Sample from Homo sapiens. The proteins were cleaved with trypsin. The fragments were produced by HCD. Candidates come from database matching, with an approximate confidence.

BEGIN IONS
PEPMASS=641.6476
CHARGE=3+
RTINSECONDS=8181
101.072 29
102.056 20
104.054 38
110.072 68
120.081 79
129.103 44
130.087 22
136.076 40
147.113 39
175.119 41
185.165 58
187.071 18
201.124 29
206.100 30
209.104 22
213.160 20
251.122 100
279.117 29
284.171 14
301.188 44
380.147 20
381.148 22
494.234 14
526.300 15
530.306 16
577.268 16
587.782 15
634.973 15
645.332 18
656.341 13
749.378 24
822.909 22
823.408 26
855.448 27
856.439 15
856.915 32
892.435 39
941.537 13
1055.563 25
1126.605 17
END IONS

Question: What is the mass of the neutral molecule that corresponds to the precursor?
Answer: Mass (neutral) 1921.921 Da, computed as (m/z − 1.00728) × 3.

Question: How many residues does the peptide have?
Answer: Residues: 17.

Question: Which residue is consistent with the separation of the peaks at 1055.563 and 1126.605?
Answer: The interval measures 71.042 and matches alanine (A), residue mass 71.037.

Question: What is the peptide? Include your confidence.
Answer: MFFGEGQASLSFSHLHK, probability 99%

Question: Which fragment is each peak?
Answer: 101.072 Imm-Q; 102.056 Imm-E; 104.054 Imm-M; 110.072 Imm-H; 120.081 Imm-F; 129.103 y1-H2O; 130.087 y1-NH3; 147.113 y1; 187.071 GE internal; 201.124 SL internal; 251.122 a2; 279.117 b2; 284.171 y2; 656.341 y12^2; 749.378 y14^2; 822.909 y15^2; 823.408 y15^2 M+1; 855.448 y7; 1055.563 y9; 1126.605 y10

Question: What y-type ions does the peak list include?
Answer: y1, y2, y7, y9, y10, y12, y14 and y15.

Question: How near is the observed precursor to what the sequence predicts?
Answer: Referenced to the computed m/z of 641.6454, the error is +3.4 ppm.

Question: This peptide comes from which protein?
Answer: Myomesin-2 (MYOM2, P54296), residues 331 to 347.